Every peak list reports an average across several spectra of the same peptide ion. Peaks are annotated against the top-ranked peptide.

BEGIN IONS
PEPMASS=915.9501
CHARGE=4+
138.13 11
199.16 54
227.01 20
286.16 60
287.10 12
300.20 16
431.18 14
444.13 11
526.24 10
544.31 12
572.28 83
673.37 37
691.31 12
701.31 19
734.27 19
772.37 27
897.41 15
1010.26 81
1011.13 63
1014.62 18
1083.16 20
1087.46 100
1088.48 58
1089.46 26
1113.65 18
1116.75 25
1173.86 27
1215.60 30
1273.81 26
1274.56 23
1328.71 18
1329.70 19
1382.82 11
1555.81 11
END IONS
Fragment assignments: 572.28 y6; 673.37 y7 +T; 772.37 y8 +V; 1087.46 y11 +PSM; 544.31 y11²⁺; 1215.60 y12 +K; 1328.71 y13 +L; 1010.26 y19²⁺; 1116.75 y21²⁺ +NV; 1173.86 y22²⁺ +N; 1273.81 y24²⁺ +AE; 1382.82 y26²⁺ +AM(ox); 286.16 b2 +VW; 734.27 b6; 897.41 b7 +Y; 1088.48 y11 M+1
Plausible peptides:
* VWAETFYAM(ox)AENNVMFEGILLKPSMVTPGAEAK (confidence 0.85)
Modifications: oxidation on M9
Calculated mass: 3659.7714 Da
Backbone bonds with an ion: 13 of 32
Order not fixed by the main ion series: V1-W2, A3-F6, A8-M9, A10-E11, N13-V14, M15-L20, P23-M25, P28-K33

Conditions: The sample comes from Zea mays. Note that fragmentation was by HCD. Fragment tolerance: 0.5 m/z.